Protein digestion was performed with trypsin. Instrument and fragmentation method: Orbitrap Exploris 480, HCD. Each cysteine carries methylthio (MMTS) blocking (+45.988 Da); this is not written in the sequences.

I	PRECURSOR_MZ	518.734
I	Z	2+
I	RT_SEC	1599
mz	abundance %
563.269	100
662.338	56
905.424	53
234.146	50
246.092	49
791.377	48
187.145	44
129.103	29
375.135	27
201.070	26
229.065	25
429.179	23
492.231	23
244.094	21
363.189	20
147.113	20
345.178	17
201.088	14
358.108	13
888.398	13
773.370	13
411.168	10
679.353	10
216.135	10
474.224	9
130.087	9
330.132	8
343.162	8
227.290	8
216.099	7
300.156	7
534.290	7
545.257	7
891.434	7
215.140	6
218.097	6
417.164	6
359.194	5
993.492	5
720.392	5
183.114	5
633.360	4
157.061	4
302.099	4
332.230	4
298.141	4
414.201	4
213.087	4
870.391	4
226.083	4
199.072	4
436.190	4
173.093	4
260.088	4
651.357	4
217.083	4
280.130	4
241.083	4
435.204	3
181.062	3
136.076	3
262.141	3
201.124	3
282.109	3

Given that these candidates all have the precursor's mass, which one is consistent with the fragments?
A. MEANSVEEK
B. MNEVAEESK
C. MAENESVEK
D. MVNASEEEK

B: MNEVAEESK. Looking at matched b and y ions, we get 2 for A, 10 for B, 2 for C and 2 for D.

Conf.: very strong, 99%
Labelled peaks: 147.113 (y1), 234.146 (y2), 363.189 (y3), 492.231 (y4), 563.269 (y5), 662.338 (y6), 791.377 (y7), 905.424 (y8), 246.092 (b2), 375.135 (b3), 129.103 (y1-H2O), 130.087 (y1-NH3), 216.135 (y2-H2O), 345.178 (y3-H2O), 474.224 (y4-H2O), 545.257 (y5-H2O), 773.370 (y7-H2O), 888.398 (y8-NH3), 229.065 (b2-NH3), 358.108 (b3-NH3), 218.097 (a2), 173.093 (int AE-CO), 199.072 (int ES-H2O), 201.088 (int AE), 216.099 (int NE-CO), 217.083 (int ES), 226.083 (int NE-H2O), 244.094 (int NE), 300.156 (int EVA), 330.132 (int AEE), 343.162 (int NEV), 414.201 (int NEVA), 417.164 (int AEES)